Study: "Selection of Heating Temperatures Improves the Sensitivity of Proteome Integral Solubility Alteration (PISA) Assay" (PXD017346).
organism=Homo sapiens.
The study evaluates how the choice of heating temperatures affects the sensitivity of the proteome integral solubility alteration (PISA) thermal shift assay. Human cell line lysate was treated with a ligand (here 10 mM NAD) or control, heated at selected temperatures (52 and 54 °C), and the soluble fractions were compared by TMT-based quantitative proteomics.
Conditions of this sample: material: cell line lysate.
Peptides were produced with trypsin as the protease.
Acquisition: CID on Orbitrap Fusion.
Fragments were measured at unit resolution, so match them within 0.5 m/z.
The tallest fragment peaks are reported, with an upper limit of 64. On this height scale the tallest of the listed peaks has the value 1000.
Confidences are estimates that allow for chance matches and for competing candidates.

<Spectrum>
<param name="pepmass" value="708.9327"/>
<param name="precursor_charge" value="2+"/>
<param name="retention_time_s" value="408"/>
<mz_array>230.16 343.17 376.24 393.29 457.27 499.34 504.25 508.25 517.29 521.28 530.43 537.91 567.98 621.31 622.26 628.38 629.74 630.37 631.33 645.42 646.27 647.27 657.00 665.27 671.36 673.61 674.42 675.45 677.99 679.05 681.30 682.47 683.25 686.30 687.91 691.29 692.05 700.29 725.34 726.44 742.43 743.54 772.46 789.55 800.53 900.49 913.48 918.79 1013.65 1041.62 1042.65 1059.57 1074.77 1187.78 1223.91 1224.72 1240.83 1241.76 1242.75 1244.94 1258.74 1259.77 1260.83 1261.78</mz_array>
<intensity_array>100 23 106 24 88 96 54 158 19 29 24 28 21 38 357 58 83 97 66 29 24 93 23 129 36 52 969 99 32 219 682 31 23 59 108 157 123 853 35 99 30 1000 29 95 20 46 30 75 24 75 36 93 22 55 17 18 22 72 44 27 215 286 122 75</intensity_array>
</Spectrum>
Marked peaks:
376.24,y1+
504.25,y2+
674.42,y4+
789.55,y5+
537.91,y7++
343.17,b1+
499.34,b2+
628.38,b3+
743.54,b4+
800.53,b5+
913.48,b6+
457.27,b6++
1041.62,b7+
900.49,y6-H2O+
725.34,b4-H2O+
726.44,b4-NH3+
1013.65,a7+
700.29,p-H2O++
675.45,y4+ isotope
1042.65,b7+ isotope
Matches:
1. (tmt)-LREDGIQK(tmt) (firm, 99%)
Theoretical neutral mass: 1415.8502 Da | Cleavages seen: 7 of 7 | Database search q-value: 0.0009 | From protein: AH receptor-interacting protein (AIP, O00170) | Residues: 8-15 | Order not shown by the fragments: none